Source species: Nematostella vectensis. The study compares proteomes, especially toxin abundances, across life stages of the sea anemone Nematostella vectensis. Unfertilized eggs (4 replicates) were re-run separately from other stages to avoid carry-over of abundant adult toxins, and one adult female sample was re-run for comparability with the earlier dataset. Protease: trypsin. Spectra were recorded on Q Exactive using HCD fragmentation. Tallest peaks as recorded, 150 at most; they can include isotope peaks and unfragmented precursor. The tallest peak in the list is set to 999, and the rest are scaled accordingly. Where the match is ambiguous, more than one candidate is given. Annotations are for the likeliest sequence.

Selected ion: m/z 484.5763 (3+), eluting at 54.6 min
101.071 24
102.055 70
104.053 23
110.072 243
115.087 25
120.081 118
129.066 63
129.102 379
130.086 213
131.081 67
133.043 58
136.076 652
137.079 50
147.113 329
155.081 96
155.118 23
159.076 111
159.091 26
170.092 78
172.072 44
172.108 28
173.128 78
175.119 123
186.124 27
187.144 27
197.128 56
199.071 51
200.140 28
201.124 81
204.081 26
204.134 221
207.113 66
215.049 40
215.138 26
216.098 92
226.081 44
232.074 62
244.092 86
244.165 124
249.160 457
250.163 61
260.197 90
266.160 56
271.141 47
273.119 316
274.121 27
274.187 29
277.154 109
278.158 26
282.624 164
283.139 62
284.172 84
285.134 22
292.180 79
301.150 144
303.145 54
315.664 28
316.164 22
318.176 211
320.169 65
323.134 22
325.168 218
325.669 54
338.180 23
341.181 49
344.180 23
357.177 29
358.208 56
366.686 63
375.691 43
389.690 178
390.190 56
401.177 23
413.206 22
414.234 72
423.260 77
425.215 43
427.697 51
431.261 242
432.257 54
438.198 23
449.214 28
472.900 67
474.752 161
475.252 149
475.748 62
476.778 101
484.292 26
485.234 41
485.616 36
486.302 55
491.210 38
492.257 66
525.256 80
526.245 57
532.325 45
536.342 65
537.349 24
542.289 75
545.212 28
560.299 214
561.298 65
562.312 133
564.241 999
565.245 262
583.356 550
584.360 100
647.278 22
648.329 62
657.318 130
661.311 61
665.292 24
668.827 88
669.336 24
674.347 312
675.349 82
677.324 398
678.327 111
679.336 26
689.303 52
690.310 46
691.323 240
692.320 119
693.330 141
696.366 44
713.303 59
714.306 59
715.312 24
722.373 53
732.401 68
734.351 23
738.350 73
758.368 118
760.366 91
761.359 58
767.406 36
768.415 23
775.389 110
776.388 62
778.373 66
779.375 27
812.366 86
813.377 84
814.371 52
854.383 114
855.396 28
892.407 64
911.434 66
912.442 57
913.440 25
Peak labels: 102.055 [imm. E] | 129.102 [y1-H2O] | 130.086 [y1-NH3] | 136.076 [imm. Y] | 137.079 [imm. Y 13C] | 147.113 [y1] | 172.072 [int. NG] | 186.124 [y2-H2O] | 187.144 [int. IT-CO] | 197.128 [int. IT-H2O] | 204.134 [y2] | 215.138 [int. IT] | 216.098 [int. TN] | 226.081 [int. NE-H2O] | 244.092 [int. NE] | 282.624 [b4^2] | 292.180 [a2] | 301.150 [y3-NH3] | 303.145 [b2-NH3] | 318.176 [y3] | 320.169 [b2] | 357.177 [int. NEL] | 389.690 [b6^2] | 390.190 [b6^2 13C] | 401.177 [int. RED] | 414.234 [y4-NH3] | 431.261 [y4] | 438.198 [b7-NH3^2] | 449.214 [b3] | 542.289 [y5-H2O] | 560.299 [y5] | 561.298 [y5 13C] | 564.241 [b4] | 565.245 [b4 13C] | 657.318 [y6-NH3] | 674.347 [y6] | 675.349 [y6 13C] | 677.324 [b5] | 678.327 [b5 13C] | 679.336 [b5 13C2] | 758.368 [y7-NH3] | 760.366 [b6-H2O] | 775.389 [y7] | 776.388 [y7 13C] | 778.373 [b6] | 779.375 [b6 13C] | 892.407 [b7]
ID: YREDITNELNGK - 0.99
Chemical formula: C61H98N18O23
Calculated mass: 1450.7052 Da
Share of listed intensity explained: 47%
Backbone bonds with an ion: 10 of 11
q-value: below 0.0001
Protein match: 14-3-3 domain-containing protein (NEMVEDRAFT_v1g165473, A7S252)
Taxon: Nematostella vectensis
Precursor neutral mass: 1450.707 Da
Order not fixed by the main ion series: Y1-R2